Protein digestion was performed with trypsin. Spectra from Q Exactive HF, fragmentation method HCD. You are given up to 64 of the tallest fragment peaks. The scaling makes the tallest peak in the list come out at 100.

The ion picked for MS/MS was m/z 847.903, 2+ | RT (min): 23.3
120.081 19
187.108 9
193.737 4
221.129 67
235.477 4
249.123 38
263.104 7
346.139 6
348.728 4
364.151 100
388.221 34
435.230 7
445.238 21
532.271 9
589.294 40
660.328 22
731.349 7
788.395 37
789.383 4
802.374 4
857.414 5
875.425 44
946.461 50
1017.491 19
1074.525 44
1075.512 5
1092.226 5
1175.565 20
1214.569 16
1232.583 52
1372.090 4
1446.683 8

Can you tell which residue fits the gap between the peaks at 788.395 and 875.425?
Between the peaks lies a gap of 87.030, matching serine (S), for which the residue mass is 87.032.

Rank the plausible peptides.
TFDVGTGAASGAAGSGPGSK (99%)

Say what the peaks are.
364.151: b3, 221.129: a2, 1232.583: y16, 946.461: y12, 875.425: y11, 1074.525: y14, 589.294: y7, 249.123: b2, 788.395: y10, 388.221: y4, 660.328: y8, 445.238: y5, 1175.565: y15, 1017.491: y13, 120.081: F immonium, 1214.569: y16-H2O, 532.271: y6, 1446.683: y18, 263.104: int FD, 731.349: b8-H2O, 346.139: b3-H2O, 857.414: y11-H2O, 802.374: b9-H2O

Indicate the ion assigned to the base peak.
Ion b3 is the peak at m/z 364.151: the first 3 residues (TFD), charge 1+.

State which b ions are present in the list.
b2 and b3.